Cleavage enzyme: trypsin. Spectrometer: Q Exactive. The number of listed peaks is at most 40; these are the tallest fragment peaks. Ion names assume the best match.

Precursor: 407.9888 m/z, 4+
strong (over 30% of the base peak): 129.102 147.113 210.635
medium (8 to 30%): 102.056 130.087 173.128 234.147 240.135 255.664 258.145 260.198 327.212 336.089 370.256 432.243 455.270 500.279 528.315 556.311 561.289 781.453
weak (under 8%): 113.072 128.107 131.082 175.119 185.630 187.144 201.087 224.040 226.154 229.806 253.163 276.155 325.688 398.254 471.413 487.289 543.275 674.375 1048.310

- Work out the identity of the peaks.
  129.102 is y1-H2O+, 147.113 is y1+, 432.243 is y4+, 130.087 is y1-NH3+, 561.289 is y5+, 455.270 is b5+, 258.145 is y2-H2O+, 102.056 is imm. E, 528.315 is y10-H2O++, 327.212 is b3+, 370.256 is a4+, 556.311 is b6+, 398.254 is b4+, 543.275 is y5-H2O+, 276.155 is y2+, 674.375 is y6+, 253.163 is b2-NH3+

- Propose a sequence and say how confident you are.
  IRGAGTGTIKIEGVEK (confidence 0.99)